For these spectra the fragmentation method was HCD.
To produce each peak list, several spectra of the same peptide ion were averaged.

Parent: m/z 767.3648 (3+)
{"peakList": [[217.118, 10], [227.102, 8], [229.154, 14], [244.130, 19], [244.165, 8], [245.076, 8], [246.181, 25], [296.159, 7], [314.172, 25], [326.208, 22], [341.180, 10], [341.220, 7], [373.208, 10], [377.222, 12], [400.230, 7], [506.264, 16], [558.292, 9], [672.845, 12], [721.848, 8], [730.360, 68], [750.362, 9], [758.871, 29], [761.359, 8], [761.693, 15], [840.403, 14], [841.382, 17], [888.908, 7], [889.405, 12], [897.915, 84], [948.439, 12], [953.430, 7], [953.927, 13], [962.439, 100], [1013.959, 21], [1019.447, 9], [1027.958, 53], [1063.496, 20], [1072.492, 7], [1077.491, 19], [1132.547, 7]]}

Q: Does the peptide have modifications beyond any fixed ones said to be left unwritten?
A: Modifications to report: none.

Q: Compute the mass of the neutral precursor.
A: It comes to 2299.073 Da, via (m/z − 1.00728) × 3.

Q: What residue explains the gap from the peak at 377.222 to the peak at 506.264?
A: It works out to 129.042, which fits glutamate (E) (residue mass 129.043).

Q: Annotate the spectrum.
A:
y2 +VK: 246.181
y3 +M: 377.222
y4 +E: 506.264
y7 +GYD: 841.382
y18++: 1072.492
b6++: 400.230
b9++ +GMQ: 558.292
b11++ +TQ: 672.845
b12++ +D: 730.360
b13++ +G: 758.871
b14++ +Y: 840.403
b15++ +D: 897.915
b16++ +E: 962.439
b17++ +M: 1027.958
b18++ +V: 1077.491
y2-NH3: 229.154
y18-H2O++: 1063.496
b12-NH3++: 721.848
b13-NH3++: 750.362
b15-H2O++: 888.908
b15-NH3++: 889.405
b16-H2O++: 953.430
b16-NH3++: 953.927
b17-NH3++: 1019.447
p-H2O+++: 761.359
p-NH3+++: 761.693
DE internal: 245.076

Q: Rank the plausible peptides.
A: RPFRLEGMQTQDGYDEMVK
Assignment confidence: 99%

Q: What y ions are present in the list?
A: y2, y3, y4, y7 and y18.

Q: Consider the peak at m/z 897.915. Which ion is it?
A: It is b15++ at m/z 897.915: the first 15 residues (RPFRLEGMQTQDGYD), charge 2+.